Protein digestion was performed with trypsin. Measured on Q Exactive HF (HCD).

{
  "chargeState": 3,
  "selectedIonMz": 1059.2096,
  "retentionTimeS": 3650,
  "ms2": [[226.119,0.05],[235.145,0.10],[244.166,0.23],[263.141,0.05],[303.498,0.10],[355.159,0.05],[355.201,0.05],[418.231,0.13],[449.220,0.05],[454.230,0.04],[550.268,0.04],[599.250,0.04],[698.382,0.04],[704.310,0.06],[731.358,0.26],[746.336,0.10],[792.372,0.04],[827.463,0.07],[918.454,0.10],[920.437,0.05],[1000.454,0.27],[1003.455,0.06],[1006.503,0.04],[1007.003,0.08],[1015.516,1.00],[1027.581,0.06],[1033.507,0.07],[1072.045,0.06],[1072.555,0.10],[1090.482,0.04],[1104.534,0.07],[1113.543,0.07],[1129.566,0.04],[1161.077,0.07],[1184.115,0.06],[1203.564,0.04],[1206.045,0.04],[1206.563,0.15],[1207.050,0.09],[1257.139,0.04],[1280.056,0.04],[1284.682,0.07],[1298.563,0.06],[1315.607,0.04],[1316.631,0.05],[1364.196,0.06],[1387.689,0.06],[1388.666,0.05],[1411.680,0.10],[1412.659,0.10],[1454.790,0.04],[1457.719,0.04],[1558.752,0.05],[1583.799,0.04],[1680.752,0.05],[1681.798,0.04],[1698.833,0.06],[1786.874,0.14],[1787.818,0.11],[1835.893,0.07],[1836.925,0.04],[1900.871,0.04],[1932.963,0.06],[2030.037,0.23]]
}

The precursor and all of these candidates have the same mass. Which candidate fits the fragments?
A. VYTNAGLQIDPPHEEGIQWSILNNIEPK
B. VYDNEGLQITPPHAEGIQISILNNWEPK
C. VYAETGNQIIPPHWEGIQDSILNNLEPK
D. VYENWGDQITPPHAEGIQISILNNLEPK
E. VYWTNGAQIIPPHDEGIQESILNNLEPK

E. The counts of b and y ions that match are 5 for A, 4 for B, 4 for C, 5 for D and 20 for E.

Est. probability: 99%
Labelled peaks: 235.145 a2 | 244.166 y2 | 263.141 b2 | 355.201 y3-H2O | 449.220 b3 | 454.230 int NLEP | 550.268 b4 | 704.310 b6-NH3 | 792.372 b7 | 827.463 y7 | 918.454 y16++ | 920.437 b8 | 1006.503 y18-H2O++ | 1007.003 y18-NH3++ | 1015.516 y18++ | 1027.581 y9 | 1033.507 b9 | 1072.045 y19++ | 1072.555 y19++ iso1 | 1129.566 b10-NH3 | 1184.115 y21-NH3++ | 1284.682 y11 | 1364.196 y25++ | 1454.790 y13 | 1457.719 b26-H2O++ | 1583.799 y14 | 1681.798 y15-NH3 | 1698.833 y15 | 1835.893 y16 | 1932.963 y17 | 2030.037 y18